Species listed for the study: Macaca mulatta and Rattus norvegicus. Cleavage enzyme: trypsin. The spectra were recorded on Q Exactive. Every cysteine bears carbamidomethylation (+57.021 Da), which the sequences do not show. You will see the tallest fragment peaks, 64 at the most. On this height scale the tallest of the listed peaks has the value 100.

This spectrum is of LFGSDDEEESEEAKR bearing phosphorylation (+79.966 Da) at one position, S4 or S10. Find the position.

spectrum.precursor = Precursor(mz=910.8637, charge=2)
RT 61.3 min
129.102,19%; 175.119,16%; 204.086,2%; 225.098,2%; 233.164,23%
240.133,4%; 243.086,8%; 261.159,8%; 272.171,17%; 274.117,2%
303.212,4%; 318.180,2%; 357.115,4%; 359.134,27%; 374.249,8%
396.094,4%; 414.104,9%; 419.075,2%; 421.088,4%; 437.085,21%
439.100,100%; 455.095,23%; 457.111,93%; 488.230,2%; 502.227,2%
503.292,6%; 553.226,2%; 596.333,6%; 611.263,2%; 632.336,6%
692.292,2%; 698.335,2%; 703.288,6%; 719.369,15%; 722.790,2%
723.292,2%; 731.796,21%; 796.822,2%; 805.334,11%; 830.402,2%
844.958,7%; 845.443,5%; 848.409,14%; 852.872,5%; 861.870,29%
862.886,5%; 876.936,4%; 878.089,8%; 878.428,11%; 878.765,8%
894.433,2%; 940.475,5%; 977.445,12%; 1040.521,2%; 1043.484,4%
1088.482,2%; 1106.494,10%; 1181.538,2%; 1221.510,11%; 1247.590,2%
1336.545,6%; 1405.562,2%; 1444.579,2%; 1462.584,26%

With the modification at S4, the peptide reads LFGS[Phospho]DDEEESEEAKR. Placement on S4 fits y6 at 719.369, y7 at 848.409 and y8 at 977.445; placement on S10 does not.

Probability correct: 99%
Assigned peaks: 175.119 is y1, 233.164 is a2, 261.159 is b2, 303.212 is y2, 318.180 is b3, 374.249 is y3, 502.227 is b5-98, 503.292 is y4, 611.263 is y10^2, 632.336 is y5, 703.288 is y12-98^2, 719.369 is y6, 731.796 is y13-98^2, 805.334 is y14-98^2, 830.402 is y7-18, 848.409 is y7, 861.870 is precursor-98^2, 977.445 is y8, 1088.482 is y9-18, 1106.494 is y9, 1221.510 is y10, 1336.545 is y11, 1405.562 is y12-98, 1462.584 is y13-98